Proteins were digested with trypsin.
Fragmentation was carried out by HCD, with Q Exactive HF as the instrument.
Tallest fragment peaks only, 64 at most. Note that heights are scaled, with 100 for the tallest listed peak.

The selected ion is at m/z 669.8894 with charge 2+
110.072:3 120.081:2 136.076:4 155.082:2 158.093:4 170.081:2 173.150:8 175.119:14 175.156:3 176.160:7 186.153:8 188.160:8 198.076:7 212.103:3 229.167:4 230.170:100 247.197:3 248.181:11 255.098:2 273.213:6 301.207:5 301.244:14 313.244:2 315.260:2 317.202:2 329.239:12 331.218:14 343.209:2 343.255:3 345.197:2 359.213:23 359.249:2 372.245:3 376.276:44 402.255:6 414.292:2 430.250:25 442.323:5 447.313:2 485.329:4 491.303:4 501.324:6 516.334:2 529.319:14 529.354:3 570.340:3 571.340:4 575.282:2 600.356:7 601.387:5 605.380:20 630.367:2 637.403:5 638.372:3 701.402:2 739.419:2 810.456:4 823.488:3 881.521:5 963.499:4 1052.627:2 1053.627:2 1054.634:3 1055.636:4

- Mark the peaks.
  376.276,y1
491.303,y2
638.372,y3
739.419,y4
810.456,y5
359.213,b1
430.250,b2
529.319,b3
600.356,b4
701.402,b5
963.499,b7
359.249,y1-NH3
331.218,a1
402.255,a2
501.324,a3
120.081,imm(F)
230.170,cleaved tag

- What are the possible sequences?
  (+229.16)-EAVATFDK(+229.16) (near certain)

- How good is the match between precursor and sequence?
  The calculated m/z is 669.8871, so the error is +3.4 ppm.

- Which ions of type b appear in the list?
  b1, b2, b3, b4, b5 and b7.

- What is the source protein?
  Uncharacterized protein (EHUX00137_LOCUS11310, A0A7S3S0N5), residues 199 to 206; number of other genes with the same peptide: 1.

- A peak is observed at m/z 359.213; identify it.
  m/z 359.213 = b1; the first residue (E), charge 1+.